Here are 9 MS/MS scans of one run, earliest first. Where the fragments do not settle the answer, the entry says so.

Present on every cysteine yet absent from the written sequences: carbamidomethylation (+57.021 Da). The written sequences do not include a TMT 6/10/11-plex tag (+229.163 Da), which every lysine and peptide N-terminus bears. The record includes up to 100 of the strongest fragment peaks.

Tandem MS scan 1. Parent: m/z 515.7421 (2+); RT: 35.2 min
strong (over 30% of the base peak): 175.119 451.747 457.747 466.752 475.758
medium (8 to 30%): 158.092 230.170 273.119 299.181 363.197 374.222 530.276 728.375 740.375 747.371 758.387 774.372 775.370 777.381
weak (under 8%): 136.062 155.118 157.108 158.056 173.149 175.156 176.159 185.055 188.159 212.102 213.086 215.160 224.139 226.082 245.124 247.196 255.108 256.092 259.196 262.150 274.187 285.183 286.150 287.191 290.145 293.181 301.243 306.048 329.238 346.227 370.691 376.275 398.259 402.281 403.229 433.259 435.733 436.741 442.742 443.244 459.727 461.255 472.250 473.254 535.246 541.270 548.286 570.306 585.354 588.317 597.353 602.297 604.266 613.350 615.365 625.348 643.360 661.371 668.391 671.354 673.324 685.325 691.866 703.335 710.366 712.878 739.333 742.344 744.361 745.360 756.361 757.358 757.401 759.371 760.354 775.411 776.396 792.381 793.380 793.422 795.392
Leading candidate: GSSS(ph)LDR - medium, 70%
Fragment annotation: y1 = 175.119, y2 = 290.145, y3 = 403.229, b1 = 287.191, b2 = 374.222, b3 = 461.255, y1-H2O = 157.108, y1-NH3 = 158.092, y2-NH3 = 273.119, y4-H3PO4 = 472.250, b3-H2O = 443.244, b4-H3PO4 = 530.276, b5-H3PO4 = 643.360, b6-H3PO4 = 758.387, a1 = 259.196, a2 = 346.227, a3 = 433.259, p-H3PO4 2+ = 466.752, whole tag = 230.170

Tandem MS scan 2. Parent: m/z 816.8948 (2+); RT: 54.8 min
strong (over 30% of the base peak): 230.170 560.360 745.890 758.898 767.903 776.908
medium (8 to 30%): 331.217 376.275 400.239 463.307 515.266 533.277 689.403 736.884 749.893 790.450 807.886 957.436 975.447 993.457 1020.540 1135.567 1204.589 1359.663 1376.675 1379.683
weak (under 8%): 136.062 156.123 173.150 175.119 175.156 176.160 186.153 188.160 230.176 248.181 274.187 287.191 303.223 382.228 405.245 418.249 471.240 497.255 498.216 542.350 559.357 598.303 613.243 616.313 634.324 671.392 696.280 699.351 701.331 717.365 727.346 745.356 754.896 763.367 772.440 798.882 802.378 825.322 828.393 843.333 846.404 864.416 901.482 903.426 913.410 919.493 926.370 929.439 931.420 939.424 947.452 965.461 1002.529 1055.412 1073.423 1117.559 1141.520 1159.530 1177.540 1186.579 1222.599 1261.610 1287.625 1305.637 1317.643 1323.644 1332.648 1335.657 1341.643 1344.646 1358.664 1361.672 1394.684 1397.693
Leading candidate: TS(ph)DTETEPSK - high, 98%
Fragment annotation: y1 = 376.275, y2 = 463.307, y3 = 560.360, y4 = 689.403, y5 = 790.450, y6 = 919.493, y7 = 1020.540, y8 = 1135.567, b1 = 331.217, b2 = 498.216, b3 = 613.243, b5 = 843.333, b7 = 1073.423, y3-H2O = 542.350, y4-H2O = 671.392, y5-H2O = 772.440, y6-H2O = 901.482, y7-H2O = 1002.529, y8-H2O = 1117.559, y9-H3PO4 = 1204.589, b2-H3PO4 = 400.239, b3-H3PO4 = 515.266, b4-H3PO4 = 616.313, b4-H2O = 696.280, b5-H3PO4 = 745.356, b5-H2O = 825.322, b6-H3PO4 = 846.404, b6-H2O = 926.370, b7-H3PO4 = 975.447, b7-H2O = 1055.412, b9-H3PO4 = 1159.530, a1 = 303.223, p-H3PO4 2+ = 767.903, p-H2O 2+ = 807.886, whole tag = 230.170

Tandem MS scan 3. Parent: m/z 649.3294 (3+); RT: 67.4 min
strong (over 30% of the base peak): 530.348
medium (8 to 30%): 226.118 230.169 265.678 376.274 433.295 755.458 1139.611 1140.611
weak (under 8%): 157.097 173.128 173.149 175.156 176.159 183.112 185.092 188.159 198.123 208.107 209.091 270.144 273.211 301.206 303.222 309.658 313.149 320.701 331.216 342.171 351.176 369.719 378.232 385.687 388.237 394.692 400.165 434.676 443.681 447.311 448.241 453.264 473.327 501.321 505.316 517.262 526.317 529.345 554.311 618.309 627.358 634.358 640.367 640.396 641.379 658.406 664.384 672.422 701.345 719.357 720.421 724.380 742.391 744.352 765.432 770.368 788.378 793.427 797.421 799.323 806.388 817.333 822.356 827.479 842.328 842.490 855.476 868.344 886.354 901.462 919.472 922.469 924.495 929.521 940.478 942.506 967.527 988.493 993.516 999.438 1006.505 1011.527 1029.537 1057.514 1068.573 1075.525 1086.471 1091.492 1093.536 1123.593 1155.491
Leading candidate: AM(ox)S(ph)TTSISSPQPGK - fairly high, 90%; else AM(ox)ST(ph)TSISSPQPGK - very low, 10%
Fragment annotation, taking the likeliest candidate: y1 = 376.274, y2 = 433.295, y3 = 530.348, y3 2+ = 265.678, y4 = 658.406, y5 = 755.458, y5 2+ = 378.232, y6 = 842.490, y7 = 929.521, b1 = 301.206, b2 = 448.241, b5 = 817.333, y4-H2O = 640.396, y4-NH3 = 641.379, y5-NH3 2+ = 369.719, b3-H3PO4 = 517.262, b4-H3PO4 = 618.309, b5-H3PO4 = 719.357, b5-H2O = 799.323, b6-H3PO4 = 806.388, b6-H2O = 886.354, b7-H3PO4 = 919.472, b7-H2O = 999.438, b8-H3PO4 = 1006.505, b8-H2O = 1086.471, b9-H3PO4 = 1093.536, a1 = 273.211, internal SP-CO = 157.097, internal SP = 185.092, internal PQ-CO = 198.123, internal PQ = 226.118, internal SPQ = 313.149, whole tag = 230.169

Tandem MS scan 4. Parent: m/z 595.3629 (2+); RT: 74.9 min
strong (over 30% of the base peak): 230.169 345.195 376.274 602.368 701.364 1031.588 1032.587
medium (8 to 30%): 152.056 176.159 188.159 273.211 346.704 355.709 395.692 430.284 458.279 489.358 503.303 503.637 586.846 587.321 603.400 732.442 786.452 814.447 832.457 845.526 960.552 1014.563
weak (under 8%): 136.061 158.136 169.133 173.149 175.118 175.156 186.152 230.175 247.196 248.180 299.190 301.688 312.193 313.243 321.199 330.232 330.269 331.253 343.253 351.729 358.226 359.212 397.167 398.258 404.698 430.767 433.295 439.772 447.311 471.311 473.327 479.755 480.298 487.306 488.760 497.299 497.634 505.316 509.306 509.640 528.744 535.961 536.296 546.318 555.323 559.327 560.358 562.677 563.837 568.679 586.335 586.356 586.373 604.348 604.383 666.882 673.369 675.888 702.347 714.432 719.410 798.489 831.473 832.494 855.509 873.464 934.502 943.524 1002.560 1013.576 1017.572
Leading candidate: DLEGIGK - low, 50%
Fragment annotation: y1 = 376.274, y2 = 433.295, y4 = 603.400, y5 = 732.442, y6 = 845.526, b1 = 345.195, b2 = 458.279, b3 = 587.321, b6 = 814.447, y4-NH3 = 586.373, y5-H2O = 714.432, a2 = 430.284, a3 = 559.327, a6 = 786.452, p-H2O 2+ = 586.356, p-NH3 2+ = 586.846, whole tag = 230.169

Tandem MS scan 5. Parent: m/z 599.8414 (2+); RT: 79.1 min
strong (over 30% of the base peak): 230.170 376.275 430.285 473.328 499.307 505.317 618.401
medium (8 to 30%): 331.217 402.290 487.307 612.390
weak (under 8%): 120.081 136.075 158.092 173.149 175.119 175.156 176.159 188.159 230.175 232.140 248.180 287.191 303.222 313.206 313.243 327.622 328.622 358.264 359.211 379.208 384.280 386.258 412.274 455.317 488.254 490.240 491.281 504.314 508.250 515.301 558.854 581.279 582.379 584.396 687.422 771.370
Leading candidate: unknown

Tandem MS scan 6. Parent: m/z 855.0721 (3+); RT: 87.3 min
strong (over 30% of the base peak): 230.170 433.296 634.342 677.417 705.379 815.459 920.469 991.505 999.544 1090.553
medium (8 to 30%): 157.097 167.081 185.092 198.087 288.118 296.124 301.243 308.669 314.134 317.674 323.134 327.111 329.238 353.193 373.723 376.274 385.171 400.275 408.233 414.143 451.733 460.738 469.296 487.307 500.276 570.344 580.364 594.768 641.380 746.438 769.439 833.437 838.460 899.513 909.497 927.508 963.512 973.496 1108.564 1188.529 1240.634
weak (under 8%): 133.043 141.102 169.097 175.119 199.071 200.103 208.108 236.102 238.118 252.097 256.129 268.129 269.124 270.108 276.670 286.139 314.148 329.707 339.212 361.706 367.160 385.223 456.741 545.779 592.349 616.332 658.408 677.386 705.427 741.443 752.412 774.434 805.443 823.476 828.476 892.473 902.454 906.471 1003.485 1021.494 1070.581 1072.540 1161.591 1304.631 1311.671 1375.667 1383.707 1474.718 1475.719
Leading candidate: VASM(ox)AQSAPSEAPSCS(ph)PFGK - high, 99%
Fragment annotation: y1 = 376.274, y2 = 433.296, y3 = 580.364, y4 = 677.417, y4 2+ = 339.212, y8 = 1188.529, y8 2+ = 594.768, b1 = 329.238, b2 = 400.275, b3 = 487.307, b4 = 634.342, b5 = 705.379, b6 = 833.437, b7 = 920.469, b8 = 991.505, b11 = 1304.631, b12 = 1375.667, y5-H3PO4 = 746.438, y5-H3PO4 2+ = 373.723, y6-H3PO4 = 906.471, y8-H3PO4 = 1090.553, y8-H3PO4 2+ = 545.779, y9-H3PO4 = 1161.591, y12-H3PO4 = 1474.718, b3-H2O = 469.296, b4-CH4SO = 570.344, b4-H2O = 616.332, b5-CH4SO = 641.380, b6-CH4SO = 769.439, b7-H2O = 902.454, b8-CH4SO = 927.508, b8-H2O = 973.496, b11-CH4SO = 1240.634, b12-CH4SO = 1311.671, a1 = 301.243, a5 = 677.386, a6 = 805.443, a7 = 892.473, a8 = 963.512, internal AP-CO = 141.102, internal PS-CO = 157.097, internal PS-H2O = 167.081, internal AP = 169.097, internal PS = 185.092, internal AQ = 200.103, internal SAP-H2O = 238.118, internal SAP = 256.129, internal SEA-H2O = 270.108, internal SEA = 288.118, internal PSE-H2O = 296.124, internal PSE = 314.134, internal APSE = 385.171, immonium C(cam) = 133.043, whole tag = 230.170, y12-H3PO4 iso1 = 1475.719

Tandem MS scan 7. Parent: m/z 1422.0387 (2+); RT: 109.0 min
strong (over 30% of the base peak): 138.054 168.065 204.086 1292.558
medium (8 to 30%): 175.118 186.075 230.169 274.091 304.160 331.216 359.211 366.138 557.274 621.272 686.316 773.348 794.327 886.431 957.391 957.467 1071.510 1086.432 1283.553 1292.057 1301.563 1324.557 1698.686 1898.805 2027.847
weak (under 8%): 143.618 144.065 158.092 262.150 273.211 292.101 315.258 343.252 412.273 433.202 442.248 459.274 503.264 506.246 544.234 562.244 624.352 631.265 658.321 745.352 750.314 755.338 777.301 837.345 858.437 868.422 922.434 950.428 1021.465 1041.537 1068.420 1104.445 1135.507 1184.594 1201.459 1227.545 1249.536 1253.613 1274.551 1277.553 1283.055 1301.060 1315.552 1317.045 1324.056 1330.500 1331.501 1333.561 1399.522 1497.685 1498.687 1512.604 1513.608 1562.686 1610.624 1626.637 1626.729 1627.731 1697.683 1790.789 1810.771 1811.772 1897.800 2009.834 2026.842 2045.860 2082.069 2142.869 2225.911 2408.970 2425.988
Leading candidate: EM(ox)DESLANLS(ph)EDEYYS(ph)EEER - high, 99%
Fragment annotation: y1 = 175.118, y2 = 304.160, y3 = 433.202, y4 = 562.244, b1 = 359.211, b2 = 506.246, b3 = 621.272, b4 = 750.314, b5 = 837.345, b6 = 950.428, b7 = 1021.465, b8 = 1135.507, y1-NH3 = 158.092, y4-H2O = 544.234, y5-H3PO4 = 631.265, y6-H3PO4 = 794.327, y7-H3PO4 = 957.391, y8-H3PO4 = 1086.432, y9-H3PO4 = 1201.459, y10-H3PO4 = 1330.500, b2-CH4SO = 442.248, b3-CH4SO = 557.274, b4-CH4SO = 686.316, b5-CH4SO = 773.348, b6-CH4SO = 886.431, b7-CH4SO = 957.467, b8-CH4SO = 1071.510, b9-CH4SO = 1184.594, a1 = 331.216, a6 = 922.434, whole tag = 230.169, y10-H3PO4 iso1 = 1331.501

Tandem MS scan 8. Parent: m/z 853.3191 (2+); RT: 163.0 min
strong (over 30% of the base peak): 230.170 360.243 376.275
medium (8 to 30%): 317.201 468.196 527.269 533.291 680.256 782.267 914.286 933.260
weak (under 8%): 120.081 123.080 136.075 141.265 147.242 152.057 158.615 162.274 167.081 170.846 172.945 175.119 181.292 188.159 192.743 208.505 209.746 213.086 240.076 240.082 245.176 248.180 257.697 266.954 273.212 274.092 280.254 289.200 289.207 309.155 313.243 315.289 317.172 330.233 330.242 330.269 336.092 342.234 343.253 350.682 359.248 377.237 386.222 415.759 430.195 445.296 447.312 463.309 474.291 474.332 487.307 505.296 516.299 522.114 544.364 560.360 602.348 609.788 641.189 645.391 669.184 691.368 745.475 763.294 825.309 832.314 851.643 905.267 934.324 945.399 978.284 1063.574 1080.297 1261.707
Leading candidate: no peptide assigned

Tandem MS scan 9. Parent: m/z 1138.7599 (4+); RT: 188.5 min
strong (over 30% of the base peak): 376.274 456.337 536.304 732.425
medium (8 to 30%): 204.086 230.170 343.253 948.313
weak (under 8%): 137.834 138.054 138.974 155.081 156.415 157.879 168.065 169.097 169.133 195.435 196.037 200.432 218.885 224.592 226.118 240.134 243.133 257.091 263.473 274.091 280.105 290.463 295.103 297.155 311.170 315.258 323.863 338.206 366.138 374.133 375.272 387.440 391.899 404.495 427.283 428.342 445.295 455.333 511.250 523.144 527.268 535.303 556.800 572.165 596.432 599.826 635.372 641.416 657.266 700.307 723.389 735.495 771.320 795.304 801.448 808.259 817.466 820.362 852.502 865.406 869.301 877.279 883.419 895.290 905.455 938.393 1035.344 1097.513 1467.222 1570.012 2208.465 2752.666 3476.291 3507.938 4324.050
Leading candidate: no reliable match

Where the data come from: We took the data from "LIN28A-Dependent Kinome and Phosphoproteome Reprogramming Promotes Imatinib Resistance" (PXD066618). In terms of species, the sample is from Homo sapiens. For digestion, trypsin was used. Fragmentation was carried out by HCD, with Q Exactive Plus as the instrument.